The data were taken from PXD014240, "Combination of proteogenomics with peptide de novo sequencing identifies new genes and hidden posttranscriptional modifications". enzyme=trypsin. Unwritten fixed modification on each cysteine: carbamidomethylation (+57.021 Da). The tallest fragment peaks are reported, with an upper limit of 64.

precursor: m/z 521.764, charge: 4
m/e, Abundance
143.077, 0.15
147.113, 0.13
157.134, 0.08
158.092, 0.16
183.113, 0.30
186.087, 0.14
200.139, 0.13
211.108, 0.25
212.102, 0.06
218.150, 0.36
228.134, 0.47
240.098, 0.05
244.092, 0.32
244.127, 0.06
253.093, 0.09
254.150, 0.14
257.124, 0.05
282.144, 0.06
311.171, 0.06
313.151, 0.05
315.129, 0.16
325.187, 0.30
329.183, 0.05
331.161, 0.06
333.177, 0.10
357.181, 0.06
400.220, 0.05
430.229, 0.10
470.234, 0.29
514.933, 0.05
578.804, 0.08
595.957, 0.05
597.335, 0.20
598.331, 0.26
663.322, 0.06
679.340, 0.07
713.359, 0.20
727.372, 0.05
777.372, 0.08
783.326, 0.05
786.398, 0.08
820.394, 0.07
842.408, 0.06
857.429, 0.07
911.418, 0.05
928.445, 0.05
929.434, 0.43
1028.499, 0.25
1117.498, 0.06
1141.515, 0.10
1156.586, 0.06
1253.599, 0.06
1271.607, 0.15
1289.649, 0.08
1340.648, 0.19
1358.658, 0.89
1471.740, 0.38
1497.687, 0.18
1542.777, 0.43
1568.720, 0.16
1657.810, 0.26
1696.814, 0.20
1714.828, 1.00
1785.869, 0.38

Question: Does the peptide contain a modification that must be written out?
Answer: Yes, the peptide carries deamidation on N15.

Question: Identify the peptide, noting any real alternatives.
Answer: LNAAGDAISDKVSEN[Deamidated]KHDAK, very strong, 99%

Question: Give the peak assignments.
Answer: 147.113: y1 | 158.092: int(NA-CO) | 186.087: int(NA) | 200.139: a2 | 211.108: b2-NH3 | 218.150: y2 | 228.134: b2 | 244.092: int(AGD) | 244.127: int(DK) | 253.093: int(HD) | 257.124: int(NAA) | 282.144: b3-NH3 | 313.151: int(SDK-H2O) | 315.129: int(AAGD) | 331.161: int(SDK) | 333.177: y3 | 357.181: y6^2 | 430.229: int(SDKV) | 470.234: y4 | 514.933: y14^3 | 578.804: y10^2 | 595.957: y17^3 | 598.331: y5 | 713.359: y6 | 727.372: y13-H2O^2 | 820.394: y15-H2O^2 | 842.408: y7 | 911.418: b10-NH3 | 928.445: b10 | 929.434: y8 | 1028.499: y9 | 1156.586: y10 | 1253.599: y11-H2O | 1271.607: y11 | 1340.648: y12-H2O | 1358.658: y12 | 1471.740: y13 | 1542.777: y14 | 1657.810: y15 | 1696.814: y16-H2O | 1714.828: y16 | 1785.869: y17